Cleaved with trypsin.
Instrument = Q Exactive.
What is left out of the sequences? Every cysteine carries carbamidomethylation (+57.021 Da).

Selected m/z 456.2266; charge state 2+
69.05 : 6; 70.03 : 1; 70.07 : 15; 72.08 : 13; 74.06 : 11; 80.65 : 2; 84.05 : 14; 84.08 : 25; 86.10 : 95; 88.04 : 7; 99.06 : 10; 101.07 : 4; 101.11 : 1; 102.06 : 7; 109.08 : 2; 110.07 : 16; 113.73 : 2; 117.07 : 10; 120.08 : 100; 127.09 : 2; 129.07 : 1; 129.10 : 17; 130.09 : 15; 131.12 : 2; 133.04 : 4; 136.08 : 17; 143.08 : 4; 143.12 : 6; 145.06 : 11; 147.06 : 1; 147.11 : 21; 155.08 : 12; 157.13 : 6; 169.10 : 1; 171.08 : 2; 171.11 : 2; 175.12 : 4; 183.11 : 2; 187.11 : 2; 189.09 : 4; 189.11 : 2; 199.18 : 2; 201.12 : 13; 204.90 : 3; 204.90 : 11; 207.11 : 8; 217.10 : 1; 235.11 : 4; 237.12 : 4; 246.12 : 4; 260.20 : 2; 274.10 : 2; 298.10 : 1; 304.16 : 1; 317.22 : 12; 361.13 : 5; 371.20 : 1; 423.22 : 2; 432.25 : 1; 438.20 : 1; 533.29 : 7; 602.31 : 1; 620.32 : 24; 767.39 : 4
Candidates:
* GSFSTDGIK (99%)
Elemental formula: C39H62N10O15
Matched intensity: 67%
Cleavages seen: 7 of 8
Residues the ladder does not order: G1-S2
Assigned peaks: imm(T) = 74.06 | imm(K-NH3) = 84.08 | imm(L/I) = 86.10 | imm(D) = 88.04 | imm(K) = 101.11 | a2 = 117.07 | imm(F) = 120.08 | y1-H2O = 129.10 | y1-NH3 = 130.09 | int GI-CO = 143.12 | b2 = 145.06 | y1 = 147.11 | int ST-H2O = 171.08 | int GI = 171.11 | int ST = 189.09 | int SF-CO = 207.11 | int SF = 235.11 | y2 = 260.20 | int TDG = 274.10 | y3 = 317.22 | int STDG = 361.13 | y4 = 432.25 | y5 = 533.29 | y6-H2O = 602.31 | y6 = 620.32 | y7 = 767.39